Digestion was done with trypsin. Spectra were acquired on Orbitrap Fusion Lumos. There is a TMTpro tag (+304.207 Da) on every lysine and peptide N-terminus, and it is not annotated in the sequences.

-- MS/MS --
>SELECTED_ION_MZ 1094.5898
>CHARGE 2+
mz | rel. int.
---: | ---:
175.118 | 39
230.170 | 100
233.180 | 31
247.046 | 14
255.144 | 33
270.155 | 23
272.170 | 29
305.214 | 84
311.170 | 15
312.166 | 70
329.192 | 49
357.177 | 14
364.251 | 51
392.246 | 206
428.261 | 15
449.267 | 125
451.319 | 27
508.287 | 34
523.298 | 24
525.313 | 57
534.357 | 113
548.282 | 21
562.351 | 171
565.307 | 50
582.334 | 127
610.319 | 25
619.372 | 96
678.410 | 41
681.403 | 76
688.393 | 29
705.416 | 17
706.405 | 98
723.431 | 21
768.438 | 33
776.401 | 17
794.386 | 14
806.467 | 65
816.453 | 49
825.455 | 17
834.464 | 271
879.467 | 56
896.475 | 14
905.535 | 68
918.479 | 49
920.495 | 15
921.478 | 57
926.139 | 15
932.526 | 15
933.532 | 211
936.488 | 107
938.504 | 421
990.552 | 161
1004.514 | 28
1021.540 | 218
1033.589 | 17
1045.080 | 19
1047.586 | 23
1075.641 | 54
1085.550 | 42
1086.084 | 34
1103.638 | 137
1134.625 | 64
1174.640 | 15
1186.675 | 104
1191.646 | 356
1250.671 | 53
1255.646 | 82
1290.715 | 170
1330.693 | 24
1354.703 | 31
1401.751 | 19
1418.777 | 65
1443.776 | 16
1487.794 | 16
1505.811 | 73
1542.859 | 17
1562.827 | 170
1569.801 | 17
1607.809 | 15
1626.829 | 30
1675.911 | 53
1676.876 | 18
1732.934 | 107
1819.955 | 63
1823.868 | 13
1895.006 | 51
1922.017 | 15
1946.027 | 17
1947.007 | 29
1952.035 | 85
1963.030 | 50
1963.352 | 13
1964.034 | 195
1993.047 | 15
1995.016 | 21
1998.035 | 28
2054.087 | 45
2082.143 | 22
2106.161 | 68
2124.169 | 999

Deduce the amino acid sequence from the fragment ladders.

A precursor at m/z 1094.5898 with charge 2+ means a neutral mass of 2187.165 Da.

We read the y series from the C-terminus, starting from water plus a proton (19.018):
y1 175.118: +156.100 = R
y2 272.170: +97.052 = P
y3 329.192: +57.022 = G
y4 428.261: +99.069 = V
y5 525.313: +97.052 = P
y6 582.334: +57.021 = G
y7 681.403: +99.069 = V
y8 768.438: +87.035 = S
y9 825.455: +57.017 = G
y10 938.504: +113.049 = P(+15.99)
y? 1255.646: +317.142 = residues not identified by this step
y? 1354.703: +99.057 = V
y? 1569.801: +215.098 = a gap, perhaps N + T, or Q + S
y? 1626.829: +57.028 = G
Last y -> MH+ (whole peptide): 561.34 = a gap, perhaps A + W, or R + T, after taking off the terminal +304.21

b ions, from the N-terminus, starting at a proton (1.007):
b1 392.246: +391.239 = S with the terminal +304.21
b2 449.267: +57.021 = G
b3 562.351: +113.084 = L/I
b4 619.372: +57.021 = G
b5 706.405: +87.033 = S
b6 834.464: +128.059 = Q
b7 933.532: +99.068 = V
b8 990.552: +57.020 = G
b9 1103.638: +113.086 = L/I
b10 1250.671: +147.033 = M(+15.99)

Calculated mass 2187.164 Da; matched peptide SGLGSQVGLM(ox)P(ox)GSVGPVGPR. Caveat: nothing in these steps tells L from I.

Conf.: 0.90
Fragment assignments: 175.12 -> y1, 255.14 -> y2-NH3, 272.17 -> y2, 305.21 -> tag ion, 311.17 -> internal GPVG, 312.17 -> y3-NH3, 329.19 -> y3, 357.18 -> internal P(ox)GSV, 364.25 -> a1, 392.25 -> b1, 428.26 -> y4, 449.27 -> b2, 508.29 -> y5-NH3, 525.31 -> y5, 534.36 -> a3, 562.35 -> b3, 565.31 -> y6-NH3, 582.33 -> y6, 619.37 -> b4, 678.41 -> a5, 681.40 -> y7, 688.39 -> b5-H2O, 706.41 -> b5, 768.44 -> y8, 776.40 -> y16-H2O++, 806.47 -> a6, 816.45 -> b6-H2O, 825.46 -> y9, 834.46 -> b6, 905.54 -> a7, 920.50 -> y10-H2O, 921.48 -> y10-NH3, 933.53 -> b7, 938.50 -> y10, 990.55 -> b8, 1021.54 -> y11-CH4SO, 1075.64 -> a9, 1086.08 -> parent-NH3++, 1103.64 -> b9, 1134.63 -> y12-CH4SO, 1186.68 -> b10-CH4SO, 1191.65 -> y13-CH4SO, 1250.67 -> b10, 1255.65 -> y13, 1290.72 -> y14-CH4SO, 1354.70 -> y14, 1418.78 -> y15-CH4SO, 1443.78 -> b13-CH4SO, 1505.81 -> y16-CH4SO, 1562.83 -> y17-CH4SO, 1569.80 -> y16, 1626.83 -> y17, 1675.91 -> y18-CH4SO, 1732.93 -> y19-CH4SO